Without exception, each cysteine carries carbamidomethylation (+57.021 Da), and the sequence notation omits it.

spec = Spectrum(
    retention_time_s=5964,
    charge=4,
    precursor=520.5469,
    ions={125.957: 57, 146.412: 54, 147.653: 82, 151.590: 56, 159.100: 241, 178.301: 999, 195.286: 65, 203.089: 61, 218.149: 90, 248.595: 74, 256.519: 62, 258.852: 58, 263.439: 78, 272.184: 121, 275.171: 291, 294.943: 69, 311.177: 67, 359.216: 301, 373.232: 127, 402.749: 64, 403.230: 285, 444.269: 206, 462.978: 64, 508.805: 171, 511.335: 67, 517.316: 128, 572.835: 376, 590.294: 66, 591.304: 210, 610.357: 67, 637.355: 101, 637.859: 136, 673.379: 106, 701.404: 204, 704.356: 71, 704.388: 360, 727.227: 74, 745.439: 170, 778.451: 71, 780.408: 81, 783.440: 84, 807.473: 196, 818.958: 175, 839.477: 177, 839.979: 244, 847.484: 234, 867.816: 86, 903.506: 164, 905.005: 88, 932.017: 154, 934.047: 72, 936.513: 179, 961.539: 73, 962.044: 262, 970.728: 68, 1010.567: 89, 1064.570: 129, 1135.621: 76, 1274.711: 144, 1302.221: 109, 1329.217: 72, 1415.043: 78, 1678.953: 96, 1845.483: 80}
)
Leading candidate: TVGQLYKEQLAKLM(ox)ATLR
Conf.: strong
Modified residues: oxidation on M14 | Monoisotopic mass: 2078.1558 Da | Precursor error: +1.3 ppm | Backbone bonds with an ion: 13 of 17 | Species: Homo sapiens | Measured neutral mass: 2078.158 Da | Stretches of unproven order: T1-V2, L5-Y6, L10-K12
Assignments: 159.10 z1; 218.15 c2; 272.18 z2; 275.17 c3; 373.23 z3; 403.23 c4; 444.27 z4; 508.81 z9++; 572.84 z10++; 591.30 z5; 637.36 z11++; 637.86 z11++ M+1; 701.40 z12++; 704.39 z6; 745.44 c13++; 807.47 c7; 818.96 c14++; 839.48 z14++; 839.98 z14++ M+1; 905.01 c16++; 932.02 z16++; 936.51 c8; 961.54 c17++; 1064.57 c9; 1274.71 z11+H; 1678.95 z14+H

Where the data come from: Sample origin: Homo sapiens. The study develops sample preparation that preserves labile ester-linked modifications to detect aspartate/glutamate mono-ADP-ribosylation by PARP1 and its removal by PARG. These runs are mono-ADP-ribose peptide enrichments (AbD43647 antibody) from H2O2-treated HPF1 knockout U2OS cells, prepared as whole cell lysate or nuclear soluble fraction and acquired with HCD- or ETD-based methods. Enzyme used for proteolysis: trypsin. The instrument in this experiment was Orbitrap Fusion Lumos; ions were fragmented by ETD.